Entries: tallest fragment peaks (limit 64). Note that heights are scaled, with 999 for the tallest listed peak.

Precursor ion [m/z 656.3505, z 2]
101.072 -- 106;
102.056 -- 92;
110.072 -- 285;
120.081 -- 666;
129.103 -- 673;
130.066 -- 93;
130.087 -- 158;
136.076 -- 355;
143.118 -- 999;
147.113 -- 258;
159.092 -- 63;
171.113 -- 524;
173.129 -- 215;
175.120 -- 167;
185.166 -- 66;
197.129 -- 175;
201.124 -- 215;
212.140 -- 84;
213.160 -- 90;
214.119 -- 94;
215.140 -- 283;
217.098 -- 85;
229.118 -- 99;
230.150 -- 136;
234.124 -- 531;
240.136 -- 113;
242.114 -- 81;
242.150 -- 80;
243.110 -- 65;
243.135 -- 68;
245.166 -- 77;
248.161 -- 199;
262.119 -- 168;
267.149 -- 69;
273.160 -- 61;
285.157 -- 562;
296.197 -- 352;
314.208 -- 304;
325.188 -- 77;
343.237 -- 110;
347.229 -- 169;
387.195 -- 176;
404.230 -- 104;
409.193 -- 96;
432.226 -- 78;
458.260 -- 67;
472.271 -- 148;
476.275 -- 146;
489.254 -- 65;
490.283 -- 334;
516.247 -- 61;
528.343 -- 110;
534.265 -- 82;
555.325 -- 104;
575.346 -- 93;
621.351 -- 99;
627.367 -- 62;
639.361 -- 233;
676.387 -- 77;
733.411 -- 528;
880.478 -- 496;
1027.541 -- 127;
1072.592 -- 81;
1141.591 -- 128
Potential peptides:
1) AVNFFGTVEVTK (99%)
PTMs: none
Molecular formula: C61H94N14O18
Calculated mass: 1310.6871 Da
Mass error: -0.5 ppm
Bonds covered: 10 of 11
Source protein: 17-beta-hydroxysteroid dehydrogenase type 2 (HSD17B2, P37059)
Species: Homo sapiens
Observed mass: 1310.686 Da
Interpreted peaks:
ion	m/z
y1	147.113
y2	248.161
y3	347.229
y4	476.275
y5	575.346
y6	676.387
y7	733.411
y8	880.478
y9	1027.541
y10	1141.591
b2	171.113
b3	285.157
b4	432.226
y1-H2O	129.103
y1-NH3	130.087
y2-H2O	230.150
y4-H2O	458.260
b3-H2O	267.149
a2	143.118
a4	404.230
internal TV-CO	173.129
internal TV	201.124
internal VN	214.119
internal VE	229.118
internal NF-CO	234.124
internal NF	262.119
imm(E)	102.056
imm(F)	120.081

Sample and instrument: The origin of the sample is Homo sapiens. Recorded for this sample: material: liver tissue; method: LC-MS/MS, Q Exactive HF. Fragmentation mode: HCD.